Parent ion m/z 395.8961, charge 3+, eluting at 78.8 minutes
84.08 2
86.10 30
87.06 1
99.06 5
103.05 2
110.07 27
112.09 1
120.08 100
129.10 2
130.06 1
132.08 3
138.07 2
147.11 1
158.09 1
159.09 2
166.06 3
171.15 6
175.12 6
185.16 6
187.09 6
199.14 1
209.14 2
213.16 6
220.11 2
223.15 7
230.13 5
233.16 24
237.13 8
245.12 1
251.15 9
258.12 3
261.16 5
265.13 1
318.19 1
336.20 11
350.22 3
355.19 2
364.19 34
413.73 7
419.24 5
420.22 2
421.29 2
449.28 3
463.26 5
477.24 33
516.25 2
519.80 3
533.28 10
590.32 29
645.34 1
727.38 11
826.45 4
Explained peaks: 175.12 y1 | 420.22 y4 | 477.24 y5 | 590.32 y6 | 727.38 y7 | 364.19 y7²⁺ | 826.45 y8 | 413.73 y8²⁺ | 463.26 y9²⁺ | 519.80 y10²⁺ | 261.16 b2 | 158.09 y1-NH3 | 245.12 y2-NH3 | 355.19 y7-H2O²⁺ | 233.16 a2 | 171.15 int. VV-CO | 185.16 int. LV-CO | 199.14 int. VV | 209.14 int. VH-CO | 213.16 int. LV | 223.15 int. HL-CO | 237.13 int. VH | 251.15 int. HL | 336.20 int. VVH | 350.22 int. VHL | 449.28 int. LVVH | 86.10 imm L/I | 110.07 imm H | 112.09 imm R-NH3 | 120.08 imm F
Best hit: FLVVHLGGTSR 99%
Theoretical neutral mass: 1184.6666 Da | Matched intensity: 86% | Cleavages seen: 8 of 10 | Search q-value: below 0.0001

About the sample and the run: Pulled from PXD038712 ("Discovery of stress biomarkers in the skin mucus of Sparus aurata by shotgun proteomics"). Species: Sparus aurata. Sample details: material: skin mucus; treatment: hypoxia. For digestion, trypsin was used. MS/MS acquired on Q Exactive.